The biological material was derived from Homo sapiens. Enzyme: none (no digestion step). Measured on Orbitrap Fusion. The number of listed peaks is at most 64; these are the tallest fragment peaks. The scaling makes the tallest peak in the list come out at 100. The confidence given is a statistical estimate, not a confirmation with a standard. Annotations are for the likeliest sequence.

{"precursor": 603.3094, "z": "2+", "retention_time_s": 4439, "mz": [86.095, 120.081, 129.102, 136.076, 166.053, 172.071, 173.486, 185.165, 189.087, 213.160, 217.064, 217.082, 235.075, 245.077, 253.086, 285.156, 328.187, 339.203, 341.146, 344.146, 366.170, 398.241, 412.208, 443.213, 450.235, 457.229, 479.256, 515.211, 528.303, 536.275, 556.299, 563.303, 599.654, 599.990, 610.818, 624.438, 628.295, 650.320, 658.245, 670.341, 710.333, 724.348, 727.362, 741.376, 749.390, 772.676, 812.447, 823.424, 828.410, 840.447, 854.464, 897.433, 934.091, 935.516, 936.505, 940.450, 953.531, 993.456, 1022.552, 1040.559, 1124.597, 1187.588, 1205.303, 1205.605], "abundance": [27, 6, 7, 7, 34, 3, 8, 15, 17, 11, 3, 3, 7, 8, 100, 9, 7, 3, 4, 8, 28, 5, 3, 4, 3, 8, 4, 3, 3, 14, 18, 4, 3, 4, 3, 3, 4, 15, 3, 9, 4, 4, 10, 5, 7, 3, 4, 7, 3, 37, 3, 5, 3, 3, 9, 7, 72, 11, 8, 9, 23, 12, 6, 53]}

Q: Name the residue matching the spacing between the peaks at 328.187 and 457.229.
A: The gap amounts to 129.042; the matching residue is glutamate (E) at residue mass 129.043.

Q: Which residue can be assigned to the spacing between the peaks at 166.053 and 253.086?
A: Spacing 87.033 -> serine (S), residue mass 87.032.

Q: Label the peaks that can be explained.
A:
y1: 166.05
y2: 253.09
y3: 366.17
y4: 479.26
y5: 536.28
y6: 650.32
y7: 749.39
y9: 993.46
b2: 213.16
b3: 328.19
b4: 457.23
b5: 556.30
b6: 670.34
b7: 727.36
b8: 840.45
b9: 953.53
b10: 1040.56
y2-64: 189.09
y2-18: 235.08
b7-17: 710.33
b8-17: 823.42
b9-18: 935.52
b9-17: 936.51
b10-18: 1022.55
a2: 185.17
a5: 528.30
a8: 812.45
prec: 1205.61
internal-NG: 172.07
internal-DE-28: 217.08
internal-DE: 245.08
internal-NGL: 285.16
internal-VDE: 344.15
internal-NGLI: 398.24
internal-VDEV: 443.21
Imm-L/I: 86.10

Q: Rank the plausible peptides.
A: IVDEVNGLISM[Oxidation] (confidence 99%)

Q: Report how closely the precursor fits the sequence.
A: m/z calculated: 603.3077. Resulting error: +2.7 ppm.

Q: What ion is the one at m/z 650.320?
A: The peak at m/z 650.320 belongs to y6, i.e. the last 6 residues (NGLISM), charge 1+.

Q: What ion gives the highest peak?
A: Assignment for m/z 253.086: y2, i.e. the last 2 residues (SM), charge 1+.

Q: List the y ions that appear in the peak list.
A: y1, y2, y3, y4, y5, y6, y7 and y9.